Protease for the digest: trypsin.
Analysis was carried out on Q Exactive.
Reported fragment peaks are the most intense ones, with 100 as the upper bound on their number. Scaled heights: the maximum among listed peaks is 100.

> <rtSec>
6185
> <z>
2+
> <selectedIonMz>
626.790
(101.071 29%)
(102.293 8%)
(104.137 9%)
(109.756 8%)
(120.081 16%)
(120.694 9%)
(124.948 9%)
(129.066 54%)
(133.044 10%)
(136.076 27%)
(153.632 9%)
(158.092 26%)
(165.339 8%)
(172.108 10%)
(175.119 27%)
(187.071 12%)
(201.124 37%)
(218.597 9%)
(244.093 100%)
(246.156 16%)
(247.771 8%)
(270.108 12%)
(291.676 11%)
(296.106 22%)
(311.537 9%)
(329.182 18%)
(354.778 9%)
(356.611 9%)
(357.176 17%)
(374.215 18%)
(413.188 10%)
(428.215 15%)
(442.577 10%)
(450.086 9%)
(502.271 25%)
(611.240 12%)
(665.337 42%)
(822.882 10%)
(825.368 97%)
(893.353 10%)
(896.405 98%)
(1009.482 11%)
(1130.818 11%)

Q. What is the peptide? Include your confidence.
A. GADLAC(+57.02)YQQAR
Certainty: secure, 99%

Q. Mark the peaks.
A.
* 175.119 = y1
* 246.156 = y2
* 374.215 = y3
* 502.271 = y4
* 665.337 = y5
* 825.368 = y6
* 413.188 = y6^2
* 896.405 = y7
* 1009.482 = y8
* 129.066 = b2
* 244.093 = b3
* 357.176 = b4
* 428.215 = b5
* 158.092 = y1-NH3
* 101.071 = a2
* 329.182 = a4
* 187.071 = int. AD
* 133.044 = imm(C(cam))
* 136.076 = imm(Y)

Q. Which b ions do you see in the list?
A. b2, b3, b4 and b5.